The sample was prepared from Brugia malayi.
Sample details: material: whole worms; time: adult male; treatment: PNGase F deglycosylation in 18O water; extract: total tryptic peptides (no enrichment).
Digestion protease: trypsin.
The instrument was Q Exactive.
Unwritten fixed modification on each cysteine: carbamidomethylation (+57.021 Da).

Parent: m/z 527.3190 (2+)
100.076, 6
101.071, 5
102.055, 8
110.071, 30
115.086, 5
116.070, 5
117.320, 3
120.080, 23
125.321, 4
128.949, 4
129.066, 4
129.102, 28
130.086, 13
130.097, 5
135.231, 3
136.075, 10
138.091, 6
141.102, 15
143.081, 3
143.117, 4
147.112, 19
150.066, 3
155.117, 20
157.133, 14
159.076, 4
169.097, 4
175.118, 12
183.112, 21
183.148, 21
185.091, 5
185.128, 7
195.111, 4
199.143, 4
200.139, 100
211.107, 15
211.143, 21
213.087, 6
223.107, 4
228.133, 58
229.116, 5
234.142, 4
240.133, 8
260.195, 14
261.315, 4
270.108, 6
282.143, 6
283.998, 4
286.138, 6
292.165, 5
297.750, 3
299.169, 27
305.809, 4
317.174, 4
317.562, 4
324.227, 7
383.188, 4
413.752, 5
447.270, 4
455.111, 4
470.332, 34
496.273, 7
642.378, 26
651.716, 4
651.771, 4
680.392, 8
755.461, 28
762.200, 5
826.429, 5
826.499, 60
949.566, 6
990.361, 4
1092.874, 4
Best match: NLAIGDPLLK, probability 99%
Mods: none
Elemental formula: C48H84N12O14
Calculated monoisotopic mass: 1052.6230 Da
Mass error: +0.4 ppm
Matched intensity: 62%
Precursor neutral mass: 1052.623 Da
Residues whose order the peaks leave open: N1-L2, G5-D6, P7-L8
Labelled peaks: y1 (147.112), y2 (260.195), y4 (470.332), y6 (642.378), y7 (755.461), y8 (826.499), y8^2 (413.752), b2 (228.133), b3 (299.169), y1-18 (129.102), y1-17 (130.086), b2-17 (211.107), b3-17 (282.143), a2 (200.139), internal LA-28 (157.133), internal PL-28 (183.148), internal DP-28 (185.091), internal LA (185.128), internal PL (211.143), internal DP (213.087), internal GDP (270.108), internal IGD (286.138), internal PLL (324.227), internal IGDP (383.188)